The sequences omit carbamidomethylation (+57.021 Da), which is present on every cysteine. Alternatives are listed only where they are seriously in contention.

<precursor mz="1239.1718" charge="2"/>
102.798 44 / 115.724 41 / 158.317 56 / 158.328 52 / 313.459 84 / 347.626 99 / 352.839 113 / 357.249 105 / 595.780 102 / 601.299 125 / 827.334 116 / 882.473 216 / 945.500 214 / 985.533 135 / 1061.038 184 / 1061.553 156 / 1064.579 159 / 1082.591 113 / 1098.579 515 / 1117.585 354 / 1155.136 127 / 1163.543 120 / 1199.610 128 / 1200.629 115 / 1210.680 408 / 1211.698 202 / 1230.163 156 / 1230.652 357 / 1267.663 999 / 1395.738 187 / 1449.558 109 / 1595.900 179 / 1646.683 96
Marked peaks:
ion	m/z
y3	357.25
PEFGAV internal	601.30
b9	882.47
y8	945.50
y18++	985.53
b20++	1061.04
b11-H2O	1064.58
b11	1082.59
y20++	1098.58
b21++	1117.59
y21++	1155.14
b12	1210.68
prec-H2O++	1230.16
prec-NH3++	1230.65
y11	1267.66
y12	1395.74
y14	1595.90
Call: APLPEFGAVSLKPPQPQFTDLPK (probable)
Modified residues: none
Elemental formula: C117H181N27O32

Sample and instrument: Sample conditions: run type: standard. The method of fragmentation was HCD. Sample: chemically synthesised peptides.